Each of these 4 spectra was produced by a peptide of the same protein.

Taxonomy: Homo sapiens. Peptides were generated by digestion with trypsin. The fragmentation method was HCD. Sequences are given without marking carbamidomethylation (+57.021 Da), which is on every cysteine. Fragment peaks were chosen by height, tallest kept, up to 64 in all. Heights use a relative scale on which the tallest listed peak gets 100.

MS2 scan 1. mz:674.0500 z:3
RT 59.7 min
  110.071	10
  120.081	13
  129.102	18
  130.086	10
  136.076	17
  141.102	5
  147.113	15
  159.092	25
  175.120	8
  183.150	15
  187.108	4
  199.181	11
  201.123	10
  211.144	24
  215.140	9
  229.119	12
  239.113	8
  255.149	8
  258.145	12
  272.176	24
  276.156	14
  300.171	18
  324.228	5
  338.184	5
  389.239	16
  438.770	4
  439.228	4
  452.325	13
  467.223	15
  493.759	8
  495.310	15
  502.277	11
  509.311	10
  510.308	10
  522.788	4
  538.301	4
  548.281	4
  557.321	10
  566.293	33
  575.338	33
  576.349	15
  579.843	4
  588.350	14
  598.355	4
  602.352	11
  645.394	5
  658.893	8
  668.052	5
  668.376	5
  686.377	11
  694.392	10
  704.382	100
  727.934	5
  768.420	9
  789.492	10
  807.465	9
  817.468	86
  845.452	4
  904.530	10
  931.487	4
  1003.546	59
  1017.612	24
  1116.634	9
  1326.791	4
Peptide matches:
#1 LN[Deamidated]THVKPLIWIESVIEK - strong
Peak assignments:
- 147.11: y1
- 276.16: y2
- 389.24: y3
- 575.34: y5
- 704.38: y6
- 817.47: y7
- 1003.55: y8
- 502.28: y8++
- 1116.63: y9
- 1326.79: y11
- 727.93: y12++
- 229.12: b2
- 467.22: b4
- 566.29: b5
- 694.39: b6
- 904.53: b8
- 1017.61: b9
- 509.31: b9++
- 602.35: b10++
- 658.89: b11++
- 129.10: y1-H2O
- 130.09: y1-NH3
- 258.15: y2-H2O
- 557.32: y5-H2O
- 686.38: y6-H2O
- 493.76: y8-NH3++
- 548.28: b5-H2O
- 807.47: b14-H2O++
- 201.12: a2
- 439.23: a4
- 538.30: a5
- 668.05: p-H2O+++
- 668.38: p-NH3+++
- 183.15: internal PL-CO
- 187.11: internal SV
- 211.14: internal PL
- 239.11: internal TH
- 272.18: internal IW-CO
- 300.17: internal IW
- 324.23: internal PLI
- 338.18: internal THV
- 452.33: internal KPLI
- 510.31: internal PLIW
- 110.07: H immonium
- 159.09: W immonium

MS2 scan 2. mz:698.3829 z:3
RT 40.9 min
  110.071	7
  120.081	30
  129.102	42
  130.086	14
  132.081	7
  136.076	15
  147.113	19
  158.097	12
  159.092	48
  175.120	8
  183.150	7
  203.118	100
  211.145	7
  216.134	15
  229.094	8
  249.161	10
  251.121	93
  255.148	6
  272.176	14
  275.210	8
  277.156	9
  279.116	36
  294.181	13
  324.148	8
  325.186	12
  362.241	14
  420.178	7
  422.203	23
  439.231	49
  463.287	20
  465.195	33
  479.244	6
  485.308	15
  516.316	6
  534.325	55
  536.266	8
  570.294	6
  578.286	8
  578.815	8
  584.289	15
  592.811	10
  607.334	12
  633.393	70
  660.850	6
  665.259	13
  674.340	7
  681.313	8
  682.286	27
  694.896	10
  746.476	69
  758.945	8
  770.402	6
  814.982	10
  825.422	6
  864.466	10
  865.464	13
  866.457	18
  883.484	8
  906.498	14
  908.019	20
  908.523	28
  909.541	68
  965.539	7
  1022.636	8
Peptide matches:
#1 FMWIKHNNLYLVATSKK - very strong
Peak assignments:
- 147.11: y1
- 275.21: y2
- 362.24: y3
- 463.29: y4
- 534.33: y5
- 633.39: y6
- 746.48: y7
- 909.54: y8
- 1022.64: y9
- 814.98: y14++
- 908.02: y15++
- 279.12: b2
- 465.20: b3
- 578.29: b4
- 479.24: b7++
- 536.27: b8++
- 592.81: b9++
- 674.34: b10++
- 866.46: b14++
- 129.10: y1-H2O
- 130.09: y1-NH3
- 516.32: y5-H2O
- 825.42: b6-H2O
- 584.29: b9-NH3++
- 251.12: a2
- 216.13: internal SK
- 229.09: internal NN
- 249.16: internal LY-CO
- 277.16: internal LY
- 110.07: H immonium
- 120.08: F immonium
- 136.08: Y immonium
- 159.09: W immonium
- 908.52: y15++ 13C

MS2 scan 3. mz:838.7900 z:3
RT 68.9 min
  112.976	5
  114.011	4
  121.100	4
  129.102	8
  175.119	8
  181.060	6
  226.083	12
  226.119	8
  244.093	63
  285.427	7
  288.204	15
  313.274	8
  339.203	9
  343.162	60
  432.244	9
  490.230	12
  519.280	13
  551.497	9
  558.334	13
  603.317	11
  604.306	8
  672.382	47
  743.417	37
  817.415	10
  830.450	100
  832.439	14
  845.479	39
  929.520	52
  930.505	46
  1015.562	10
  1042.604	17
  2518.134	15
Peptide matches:
#1 NEVFLDVIESVNLLVSANGNVLR - very strong
Peak assignments:
- 175.12: y1
- 288.20: y2
- 558.33: y5
- 672.38: y6
- 743.42: y7
- 830.45: y8
- 929.52: y9
- 1042.60: y10
- 244.09: b2
- 343.16: b3
- 490.23: b4
- 603.32: b5
- 817.42: b7
- 226.08: b2-H2O

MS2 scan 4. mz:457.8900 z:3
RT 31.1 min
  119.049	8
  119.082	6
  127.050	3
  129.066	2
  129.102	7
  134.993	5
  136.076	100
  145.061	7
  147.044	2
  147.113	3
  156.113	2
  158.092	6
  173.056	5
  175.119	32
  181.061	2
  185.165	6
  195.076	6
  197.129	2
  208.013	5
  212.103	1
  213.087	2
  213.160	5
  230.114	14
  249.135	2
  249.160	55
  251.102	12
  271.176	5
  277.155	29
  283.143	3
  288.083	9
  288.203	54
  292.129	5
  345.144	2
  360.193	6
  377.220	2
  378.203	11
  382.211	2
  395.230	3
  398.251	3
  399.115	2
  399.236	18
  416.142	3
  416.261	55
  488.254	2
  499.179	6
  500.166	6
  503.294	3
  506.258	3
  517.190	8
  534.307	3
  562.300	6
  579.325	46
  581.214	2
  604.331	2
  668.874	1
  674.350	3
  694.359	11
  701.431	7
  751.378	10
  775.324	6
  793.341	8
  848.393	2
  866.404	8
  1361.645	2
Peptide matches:
#1 YITQN[Deamidated]GDYQLR - very strong
Peak assignments:
- 175.12: y1
- 288.20: y2
- 416.26: y3
- 579.33: y4
- 694.36: y5
- 751.38: y6
- 866.40: y7
- 277.16: b2
- 378.20: b3
- 506.26: b4
- 793.34: b7
- 158.09: y1-NH3
- 271.18: y2-NH3
- 398.25: y3-H2O
- 399.24: y3-NH3
- 562.30: y4-NH3
- 848.39: y7-H2O
- 360.19: b3-H2O
- 488.25: b4-H2O
- 775.32: b7-H2O
- 249.16: a2
- 145.06: internal N[Deamidated]G-CO
- 173.06: internal N[Deamidated]G
- 212.10: internal TQ-H2O
- 230.11: internal TQ
- 288.08: internal N[Deamidated]GD
- 292.13: internal YQ
- 416.14: internal QN[Deamidated]GD
- 136.08: Y immonium

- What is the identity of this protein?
  AP-1 complex subunit mu-1 (AP1M1, Q9BXS5).

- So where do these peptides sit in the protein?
  FMWIKHNNLYLVATSKK (57-73), NEVFLDVIESVNLLVSANGNVLR (169-191), LNTHVKPLIWIESVIEK (269-285), YITQNGDYQLR (411-421).

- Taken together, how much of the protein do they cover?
  Together they cover 68 out of 423 residues (16%).